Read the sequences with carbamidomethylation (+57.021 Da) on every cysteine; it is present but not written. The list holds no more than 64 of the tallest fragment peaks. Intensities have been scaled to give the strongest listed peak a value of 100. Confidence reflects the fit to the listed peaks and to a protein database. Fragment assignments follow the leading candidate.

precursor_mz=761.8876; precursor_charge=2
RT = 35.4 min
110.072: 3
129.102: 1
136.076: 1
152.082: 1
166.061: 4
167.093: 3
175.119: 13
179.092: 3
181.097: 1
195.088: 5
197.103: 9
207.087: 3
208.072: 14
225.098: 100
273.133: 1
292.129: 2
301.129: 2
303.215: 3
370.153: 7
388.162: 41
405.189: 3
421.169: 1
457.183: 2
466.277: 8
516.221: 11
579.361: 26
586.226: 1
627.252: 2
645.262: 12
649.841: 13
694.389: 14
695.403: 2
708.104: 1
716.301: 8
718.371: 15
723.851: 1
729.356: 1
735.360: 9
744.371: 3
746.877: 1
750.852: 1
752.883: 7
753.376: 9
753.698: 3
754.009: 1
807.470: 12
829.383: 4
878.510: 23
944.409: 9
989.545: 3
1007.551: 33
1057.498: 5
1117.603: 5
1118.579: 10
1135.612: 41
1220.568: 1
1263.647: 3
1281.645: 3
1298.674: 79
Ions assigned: 110.072 Imm-H; 136.076 Imm-Y; 175.119 y1; 197.103 a2; 207.087 b2-H2O; 225.098 b2; 273.133 internal-HY-CO; 292.129 internal-YQ; 301.129 internal-HY; 303.215 y2; 370.153 b3-H2O; 388.162 b3; 421.169 internal-YQE; 466.277 y3; 516.221 b4; 579.361 y4; 627.252 b5-H2O; 645.262 b5; 649.841 y10++; 694.389 y5; 716.301 b6; 718.371 y11++; 752.883 prec-H2O++; 753.376 prec-NH3++; 807.470 y6; 829.383 b7; 878.510 y7; 944.409 b8; 989.545 y8-H2O; 1007.551 y8; 1057.498 b9; 1117.603 y9-H2O; 1118.579 y9-NH3; 1135.612 y9; 1220.568 b10; 1281.645 y10-NH3; 1298.674 y10
Sequences that fit:
- SHYQEAIDIYKR (firm, 99%)
Mods: none | Molecular formula: C68H103N19O21 | Monoisotopic mass: 1521.7576 Da | Precursor mass error: +2.0 ppm | Explained intensity: 89% | Cleavages seen: 11 of 11 | Source protein: Intraflagellar transport protein 56 (IFT56, A0AVF1) | Residues: 165-176 | Taxon: Homo sapiens | Observed mass: 1521.761 Da

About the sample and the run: The sample originates from Homo sapiens. Proteins were subjected to digestion with trypsin. Dissociation method: HCD.